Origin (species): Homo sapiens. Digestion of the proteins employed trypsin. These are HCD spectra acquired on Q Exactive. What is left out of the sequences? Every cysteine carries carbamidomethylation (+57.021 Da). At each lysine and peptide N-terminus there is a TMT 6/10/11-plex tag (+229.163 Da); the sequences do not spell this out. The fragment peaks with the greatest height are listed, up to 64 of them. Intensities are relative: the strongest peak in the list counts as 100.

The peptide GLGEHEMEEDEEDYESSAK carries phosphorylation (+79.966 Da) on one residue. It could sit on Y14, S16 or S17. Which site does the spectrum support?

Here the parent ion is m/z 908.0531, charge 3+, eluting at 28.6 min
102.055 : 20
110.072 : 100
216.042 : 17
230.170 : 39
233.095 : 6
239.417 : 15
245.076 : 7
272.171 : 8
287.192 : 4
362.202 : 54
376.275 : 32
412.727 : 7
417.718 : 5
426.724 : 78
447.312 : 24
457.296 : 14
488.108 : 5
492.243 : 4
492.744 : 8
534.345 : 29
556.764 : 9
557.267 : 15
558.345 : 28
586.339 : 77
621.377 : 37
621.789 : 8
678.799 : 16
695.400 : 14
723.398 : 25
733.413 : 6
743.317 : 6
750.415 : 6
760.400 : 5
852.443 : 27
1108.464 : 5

Y14, not S16, is consistent with y(4) at 621.377 and y(5) at 750.415. Looking at y(3) at 534.345, y(4) at 621.377 and y(5) at 750.415, the match is with Y14, not with S17. Result: site Y14, GLGEHEMEEDEEDY(+79.97)ESSAK.

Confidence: 0.99
Fragment matches: 102.055 imm(E), 110.072 imm(H), 216.042 imm(Y(ph)), 230.170 cleaved tag, 245.076 int. ED, 287.192 b(1), 362.202 b(5)^2, 376.275 y(1), 417.718 b(6)-H2O^2, 426.724 b(6)^2, 447.312 y(2), 457.296 b(3), 488.108 int. EDY(+79.97), 492.243 b(7)^2, 534.345 y(3), 556.764 b(8)^2, 558.345 a(4), 586.339 b(4), 621.377 y(4), 678.799 b(10)^2, 695.400 a(5), 723.398 b(5), 743.317 b(11)^2, 750.415 y(5), 852.443 b(6)